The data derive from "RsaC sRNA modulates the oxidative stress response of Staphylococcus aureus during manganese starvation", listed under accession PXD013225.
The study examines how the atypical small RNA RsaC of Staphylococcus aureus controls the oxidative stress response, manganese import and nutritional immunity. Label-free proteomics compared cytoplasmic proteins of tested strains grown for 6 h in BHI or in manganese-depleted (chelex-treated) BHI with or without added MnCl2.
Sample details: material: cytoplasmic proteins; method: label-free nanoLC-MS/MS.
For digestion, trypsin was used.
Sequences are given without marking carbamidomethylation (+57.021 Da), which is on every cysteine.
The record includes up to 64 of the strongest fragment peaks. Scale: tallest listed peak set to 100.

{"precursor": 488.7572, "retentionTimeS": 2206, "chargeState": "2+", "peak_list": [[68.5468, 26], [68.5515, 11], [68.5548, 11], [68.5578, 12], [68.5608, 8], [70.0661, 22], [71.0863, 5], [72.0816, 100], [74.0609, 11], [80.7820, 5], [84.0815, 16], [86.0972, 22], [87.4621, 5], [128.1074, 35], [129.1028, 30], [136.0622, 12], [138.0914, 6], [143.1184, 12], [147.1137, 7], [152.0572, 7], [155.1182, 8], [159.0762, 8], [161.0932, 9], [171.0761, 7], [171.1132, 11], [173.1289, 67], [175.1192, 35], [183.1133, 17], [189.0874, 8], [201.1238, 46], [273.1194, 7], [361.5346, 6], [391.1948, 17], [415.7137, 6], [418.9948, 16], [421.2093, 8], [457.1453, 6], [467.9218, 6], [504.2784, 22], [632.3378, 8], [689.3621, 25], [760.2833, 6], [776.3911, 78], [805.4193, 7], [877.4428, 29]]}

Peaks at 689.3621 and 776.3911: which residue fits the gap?
Here the gap is 87.0290, a match for serine (S) with its residue mass of 87.0320.

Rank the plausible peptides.
VTSGQLTDR - 99%

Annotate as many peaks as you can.
imm(V): 72.08
imm(T): 74.06
imm(L/I): 86.10
int TS-CO: 161.09
int TS-H2O: 171.08
a2: 173.13
y1: 175.12
b2-H2O: 183.11
int TS: 189.09
b2: 201.12
y2-NH3: 273.12
y3: 391.19
y4: 504.28
y5: 632.34
y6: 689.36
y7: 776.39
y8: 877.44

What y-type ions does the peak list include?
y1, y3, y4, y5, y6, y7 and y8.

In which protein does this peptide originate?
Phenylalanine--tRNA ligase beta subunit (pheT, Q9AGR3), residues 491 to 499; number of other genes with the same peptide: 3.

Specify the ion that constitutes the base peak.
The peak at m/z 72.0816 is imm(V): the immonium ion of valine.